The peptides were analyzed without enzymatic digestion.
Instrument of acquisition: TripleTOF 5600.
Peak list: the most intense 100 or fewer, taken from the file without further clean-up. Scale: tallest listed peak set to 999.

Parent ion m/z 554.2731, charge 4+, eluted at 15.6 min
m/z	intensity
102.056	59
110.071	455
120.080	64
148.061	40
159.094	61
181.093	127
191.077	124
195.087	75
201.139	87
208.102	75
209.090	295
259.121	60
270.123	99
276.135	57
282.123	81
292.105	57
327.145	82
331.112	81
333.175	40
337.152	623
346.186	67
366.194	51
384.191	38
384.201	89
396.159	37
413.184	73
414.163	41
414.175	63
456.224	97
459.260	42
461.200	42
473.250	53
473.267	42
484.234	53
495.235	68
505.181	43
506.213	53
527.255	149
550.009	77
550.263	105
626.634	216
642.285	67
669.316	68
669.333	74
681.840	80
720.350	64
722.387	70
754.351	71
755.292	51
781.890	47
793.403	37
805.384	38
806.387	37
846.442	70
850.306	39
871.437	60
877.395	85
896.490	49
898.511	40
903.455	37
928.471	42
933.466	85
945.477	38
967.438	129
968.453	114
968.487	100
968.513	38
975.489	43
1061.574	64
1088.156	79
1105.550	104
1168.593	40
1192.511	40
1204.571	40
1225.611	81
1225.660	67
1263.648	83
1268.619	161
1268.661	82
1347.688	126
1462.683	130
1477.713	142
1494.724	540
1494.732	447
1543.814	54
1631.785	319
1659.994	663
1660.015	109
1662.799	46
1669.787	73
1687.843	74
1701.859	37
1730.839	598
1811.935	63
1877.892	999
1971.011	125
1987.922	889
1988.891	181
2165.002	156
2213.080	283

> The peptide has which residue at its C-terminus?
Asparagine, symbol N.

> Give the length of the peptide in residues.
19 residues long.

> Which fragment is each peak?
ion	m/z
y(2)	270.123
y(3)	327.145
y(4)	414.175
y(5)	527.255
y(6)	642.285
y(9)	975.489
y(11)	1268.619
y(13)	1494.724
y(14)	1631.785
y(15)	1730.839
y(16)	1877.892
y(16)+++	626.634
y(17)+++	669.333
b(2)	209.090
b(3)	337.152
b(4)	484.234
b(6)	720.350
b(14)	1687.843
y(4)-H2O	396.159
y(13)-NH3	1477.713
y(17)-H2O	1987.922
y(17)-NH3	1988.891
b(2)-H2O	191.077
b(8)-H2O	928.471
b(14)-H2O	1669.787
a(2)	181.093
a(4)	456.224
parent-NH3++++	550.009
internal-GH	195.087
internal-QF	276.135
internal-SGH	282.123
internal-FVH	384.201
Imm-E	102.056
Imm-H	110.071
Imm-F	120.080
parent-NH3++++ isotope	550.263

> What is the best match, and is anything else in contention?
[Gln->pyro-Glu]-QPQFVHPEHRSFVDLSGHN
Reliability: confident

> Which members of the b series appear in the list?
b2, b3, b4, b6 and b14.

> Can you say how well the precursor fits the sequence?
Error in ppm: +10.4 (calculated m/z 554.2673).

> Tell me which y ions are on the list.
y2, y3, y4, y5, y6, y9, y11, y13, y14, y15, y16 and y17.

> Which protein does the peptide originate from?
Calsyntenin-1 (CLSTN1, O94985), residues 828 to 846.